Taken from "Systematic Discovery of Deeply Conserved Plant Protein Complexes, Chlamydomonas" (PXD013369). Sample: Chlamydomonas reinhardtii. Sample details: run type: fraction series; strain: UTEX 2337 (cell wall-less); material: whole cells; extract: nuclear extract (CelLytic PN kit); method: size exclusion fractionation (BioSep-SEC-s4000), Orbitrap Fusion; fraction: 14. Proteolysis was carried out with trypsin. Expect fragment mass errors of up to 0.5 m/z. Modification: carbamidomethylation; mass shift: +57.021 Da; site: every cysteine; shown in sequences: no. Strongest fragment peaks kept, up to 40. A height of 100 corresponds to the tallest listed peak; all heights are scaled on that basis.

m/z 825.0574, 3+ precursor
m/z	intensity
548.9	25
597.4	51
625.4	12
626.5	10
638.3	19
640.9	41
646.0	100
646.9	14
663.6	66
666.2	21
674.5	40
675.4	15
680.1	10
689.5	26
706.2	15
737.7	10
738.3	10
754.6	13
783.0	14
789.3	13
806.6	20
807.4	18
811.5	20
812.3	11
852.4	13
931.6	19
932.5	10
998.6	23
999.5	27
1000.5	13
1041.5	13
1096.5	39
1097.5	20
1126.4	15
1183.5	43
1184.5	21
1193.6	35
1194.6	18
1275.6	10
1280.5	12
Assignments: 999.5 [y(9)+] | 1096.5 [y(10)+] | 548.9 [y(10)++] | 1193.6 [y(11)+] | 597.4 [y(11)++] | 646.0 [y(12)++] | 674.5 [y(13)++] | 754.6 [y(14)++] | 783.0 [y(15)++] | 811.5 [y(16)++] | 852.4 [b(6)+] | 1126.4 [b(9)+] | 1183.5 [b(10)+] | 1280.5 [b(11)+] | 640.9 [b(11)++] | 689.5 [b(12)++] | 738.3 [b(13)++] | 1097.5 [y(10)+ M+1] | 1184.5 [b(10)+ M+1] | 1194.6 [y(11)+ M+1]
Top hit: FYYHQLGGCGPPPPTCGPNVVR (prob. 99%)
Mods: only the fixed ones
Chemical formula: C111H161N31O30S2
Calculated monoisotopic mass: 2472.1467 Da
Share of listed intensity explained: 63%
Backbone bonds with an ion: 8 of 21
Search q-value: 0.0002
From protein: 4-alpha-glucanotransferase (CHLRE_02g095126v5, A0A2K3E1T5)